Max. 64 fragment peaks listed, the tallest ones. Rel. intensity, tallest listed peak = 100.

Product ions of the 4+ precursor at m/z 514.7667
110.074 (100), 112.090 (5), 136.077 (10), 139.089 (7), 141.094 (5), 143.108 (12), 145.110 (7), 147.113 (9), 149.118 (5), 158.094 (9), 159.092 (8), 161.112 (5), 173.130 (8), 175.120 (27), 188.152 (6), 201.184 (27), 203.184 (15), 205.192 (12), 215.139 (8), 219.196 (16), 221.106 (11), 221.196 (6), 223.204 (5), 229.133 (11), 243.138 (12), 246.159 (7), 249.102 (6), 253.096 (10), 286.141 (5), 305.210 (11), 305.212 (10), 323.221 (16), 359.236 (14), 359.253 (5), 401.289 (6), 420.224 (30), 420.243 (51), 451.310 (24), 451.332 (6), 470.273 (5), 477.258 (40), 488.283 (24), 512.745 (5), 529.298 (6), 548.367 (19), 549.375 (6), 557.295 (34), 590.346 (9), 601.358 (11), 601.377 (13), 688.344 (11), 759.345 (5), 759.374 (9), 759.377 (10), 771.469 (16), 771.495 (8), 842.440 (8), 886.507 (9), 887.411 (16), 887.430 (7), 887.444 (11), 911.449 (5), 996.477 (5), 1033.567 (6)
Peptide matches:
* [iTRAQ8plex]-DHMAQHFNGLLEIAR (prob. 0.90)
Mods: an iTRAQ 8-plex tag on the N-terminus | Chemical formula: C83[13C]7H142N27[15N]O25S | Monoisotopic mass: 2055.0627 Da | Precursor error: -12.1 ppm | Share of listed intensity explained: 42% | Bond coverage: 12 of 14 | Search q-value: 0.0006 | Protein: Exportin-1/Importin-beta-like domain-containing protein (TNPO3, A0ABI7X138) | Taxon: Felis catus | Neutral mass: 2055.038 Da | Order taken from the database: F7-N8, G9-L10
Assigned peaks: 175.120 is y1 | 246.159 is y2 | 359.236 is y3 | 488.283 is y4 | 601.358 is y5 | 771.469 is y7 | 420.243 is b1 | 557.295 is b2 | 688.344 is b3 | 759.377 is b4 | 887.430 is b5 | 512.745 is b6^2+ | 158.094 is y1-NH3 | 229.133 is y2-NH3 | 470.273 is y4-H2O | 529.298 is a2 | 110.074 is Imm-H | 305.212 is cleaved tag

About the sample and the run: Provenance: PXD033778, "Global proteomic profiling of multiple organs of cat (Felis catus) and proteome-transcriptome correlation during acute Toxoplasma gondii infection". The sample analysed here came from Felis catus. Sample details: time: 7 days post-infection. Protease used: trypsin. Data were collected on TripleTOF 5600.